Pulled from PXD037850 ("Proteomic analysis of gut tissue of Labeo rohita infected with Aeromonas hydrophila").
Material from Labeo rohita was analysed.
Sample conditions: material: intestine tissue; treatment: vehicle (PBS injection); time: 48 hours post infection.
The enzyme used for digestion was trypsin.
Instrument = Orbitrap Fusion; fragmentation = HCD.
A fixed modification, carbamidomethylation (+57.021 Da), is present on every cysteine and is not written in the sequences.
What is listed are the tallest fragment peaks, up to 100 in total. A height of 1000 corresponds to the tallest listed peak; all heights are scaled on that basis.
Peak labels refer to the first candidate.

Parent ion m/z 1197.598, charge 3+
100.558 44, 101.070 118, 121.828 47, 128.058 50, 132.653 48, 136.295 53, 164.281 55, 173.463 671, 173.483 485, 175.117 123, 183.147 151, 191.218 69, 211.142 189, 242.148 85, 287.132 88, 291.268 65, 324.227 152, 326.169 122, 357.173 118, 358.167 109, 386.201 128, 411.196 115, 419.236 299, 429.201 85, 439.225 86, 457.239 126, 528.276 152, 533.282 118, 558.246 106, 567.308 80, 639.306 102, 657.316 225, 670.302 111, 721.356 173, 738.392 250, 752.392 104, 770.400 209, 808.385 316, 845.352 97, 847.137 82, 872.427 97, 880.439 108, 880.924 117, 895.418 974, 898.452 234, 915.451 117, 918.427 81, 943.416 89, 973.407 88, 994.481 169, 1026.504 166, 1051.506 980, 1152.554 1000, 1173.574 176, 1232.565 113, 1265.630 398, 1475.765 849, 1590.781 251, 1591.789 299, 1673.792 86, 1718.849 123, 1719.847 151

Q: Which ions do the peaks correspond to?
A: 101.070 is imm Q | 175.117 is y1 | 183.147 is int PL-CO | 211.142 is int PL | 242.148 is int LQ | 287.132 is int SQA | 324.227 is int PLL | 326.169 is int DPL | 357.173 is int LQD | 358.167 is int SQAA | 386.201 is b4 | 419.236 is y3 | 439.225 is b5-H2O | 457.239 is b5 | 528.276 is b6 | 533.282 is y4 | 639.306 is b7-H2O | 657.316 is b7 | 721.356 is y6 | 738.392 is y14^2+ | 752.392 is b8-H2O | 770.400 is b8 | 808.385 is y7 | 880.439 is b9-H2O | 895.418 is y8 | 898.452 is b9 | 994.481 is y9 | 1026.504 is b10 | 1051.506 is y10 | 1152.554 is y11 | 1173.574 is b11 | 1265.630 is y12 | 1475.765 is y14 | 1590.781 is y15 | 1591.789 is y15 isotope | 1718.849 is y16 | 1719.847 is y16 isotope

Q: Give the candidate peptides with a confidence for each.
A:
1) VSQAAAELQQFCIQNALQDPLLTGVSSSTNPFR | 0.99

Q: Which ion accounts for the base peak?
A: You are looking at y11 at m/z 1152.554, which corresponds to the last 11 residues (TGVSSSTNPFR), charge 1+.

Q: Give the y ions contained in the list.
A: y1, y3, y4, y6, y7, y8, y9, y10, y11, y12, y14, y15 and y16.